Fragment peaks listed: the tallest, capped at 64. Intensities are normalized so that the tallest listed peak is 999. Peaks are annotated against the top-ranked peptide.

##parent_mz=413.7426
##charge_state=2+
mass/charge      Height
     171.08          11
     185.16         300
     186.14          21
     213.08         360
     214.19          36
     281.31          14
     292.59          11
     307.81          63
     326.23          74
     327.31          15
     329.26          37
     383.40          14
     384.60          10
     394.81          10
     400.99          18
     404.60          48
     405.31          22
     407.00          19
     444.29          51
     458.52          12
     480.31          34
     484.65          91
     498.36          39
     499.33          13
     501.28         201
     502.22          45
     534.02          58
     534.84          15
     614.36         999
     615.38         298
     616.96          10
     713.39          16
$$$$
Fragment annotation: y3 +GPR 329.26, y4 +D 444.29, y5 +G 501.28, y6 +L 614.36, y6^2 307.81, b2 +LV 213.08, b3 +L 326.23, b5 +GD 498.36, b5-H2O 480.31, a2 185.16, b5 M+1 499.33, y5 M+1 502.22, y6 M+1 615.38
Proposed peptide: LVLGDGPR - firm, 99%
Mods: none | Precursor error: -0.2 ppm | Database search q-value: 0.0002 | Protein: SRCR domain-containing protein (CHLRE_10g458900v5, A0A2K3DBQ8) | Protein's organism: Chlamydomonas reinhardtii

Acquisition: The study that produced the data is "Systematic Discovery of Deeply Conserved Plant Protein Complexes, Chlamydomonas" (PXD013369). In terms of species, the sample is from Chlamydomonas reinhardtii. Sample details: run type: fraction series; strain: UTEX 2337 (cell wall-less); material: whole cells; extract: nuclear extract (CelLytic PN kit); method: size exclusion fractionation (BioSep-SEC-s4000), Orbitrap Fusion; fraction: 27. The digest was prepared with trypsin. The fragment scans are low resolution (about ±0.5 m/z).